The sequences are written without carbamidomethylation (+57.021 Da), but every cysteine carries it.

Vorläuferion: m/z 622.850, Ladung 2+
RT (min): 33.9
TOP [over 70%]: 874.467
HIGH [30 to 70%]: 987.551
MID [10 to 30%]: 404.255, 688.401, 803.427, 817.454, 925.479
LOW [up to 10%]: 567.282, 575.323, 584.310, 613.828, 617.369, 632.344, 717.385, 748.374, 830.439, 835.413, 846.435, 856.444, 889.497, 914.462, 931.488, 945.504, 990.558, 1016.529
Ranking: {"SAVLGEANVLSGK": 0.99}
Modified residues: none | Calculated monoisotopic mass: 1243.6772 Da | Matched intensity: 65% | Bonds covered: 6 of 12 | Measured neutral mass: 1243.685 Da | Order not fixed by the main ion series: S1-V3, N8-V9, L10-K13
Peak identities: 404.26 y4; 617.37 y6 +NV; 688.40 y7 +A; 817.45 y8 +E; 874.47 y9 +G; 987.55 y10 +L; 856.44 y9-H2O

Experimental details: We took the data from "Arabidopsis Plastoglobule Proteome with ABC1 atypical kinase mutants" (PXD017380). The sample material stems from Arabidopsis thaliana. Conditions of this sample: strain: Col-0; time: 2.5 weeks growth; medium: soil, 16 hour photoperiod. The protease here was trypsin. The mass spectrometer was Q Exactive.